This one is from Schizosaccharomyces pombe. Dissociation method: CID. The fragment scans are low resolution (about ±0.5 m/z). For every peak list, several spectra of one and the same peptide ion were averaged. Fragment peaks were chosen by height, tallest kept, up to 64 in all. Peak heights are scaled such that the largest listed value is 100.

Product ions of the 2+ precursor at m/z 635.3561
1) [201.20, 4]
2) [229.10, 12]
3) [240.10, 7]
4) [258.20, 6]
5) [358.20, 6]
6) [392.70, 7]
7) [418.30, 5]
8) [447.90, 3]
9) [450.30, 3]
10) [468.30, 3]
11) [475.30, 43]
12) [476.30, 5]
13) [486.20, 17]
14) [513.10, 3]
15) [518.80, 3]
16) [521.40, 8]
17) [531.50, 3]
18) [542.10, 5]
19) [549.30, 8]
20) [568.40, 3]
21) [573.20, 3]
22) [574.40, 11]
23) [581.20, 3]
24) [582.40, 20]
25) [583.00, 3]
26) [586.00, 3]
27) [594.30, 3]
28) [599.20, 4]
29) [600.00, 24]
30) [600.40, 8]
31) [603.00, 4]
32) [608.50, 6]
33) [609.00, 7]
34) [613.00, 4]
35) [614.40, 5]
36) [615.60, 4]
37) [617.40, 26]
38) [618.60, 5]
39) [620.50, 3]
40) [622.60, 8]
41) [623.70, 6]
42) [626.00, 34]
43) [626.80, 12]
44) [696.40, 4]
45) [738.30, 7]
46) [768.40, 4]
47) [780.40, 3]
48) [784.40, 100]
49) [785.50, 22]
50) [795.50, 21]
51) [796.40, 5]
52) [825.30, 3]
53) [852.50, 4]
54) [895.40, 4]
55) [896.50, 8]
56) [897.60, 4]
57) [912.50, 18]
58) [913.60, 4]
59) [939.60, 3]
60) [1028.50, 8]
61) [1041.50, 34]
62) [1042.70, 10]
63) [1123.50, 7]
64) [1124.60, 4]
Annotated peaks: {"y_4": 418.30, "y_5": 475.30, "y_6": 574.40, "y_8": 784.40, "y_8^2": 392.70, "y_9": 912.50, "y_10": 1041.50, "y_10^2": 521.40, "b_2": 229.10, "b_3": 358.20, "b_4": 486.20, "b_6": 696.40, "b_7": 795.50, "b_8": 852.50, "b_9": 939.60, "b_11": 1123.50, "b_4-18": 468.30, "a_2": 201.20, "precursor-18^2": 626.00, "y_5 M+1": 476.30, "y_8 M+1": 785.50, "b_7 M+1": 796.40, "y_9 M+1": 913.60, "y_10 M+1": 1042.70, "b_11 M+1": 1124.60}
Potential peptides:
1. VEEQPLVGSAIK	99%
Matched intensity: 61%; From protein: Probable nucleolar complex protein 14 (nop14, O43051); Residues: 386-397; Residues the ladder does not order: V1-E2, P5-L6, A10-I11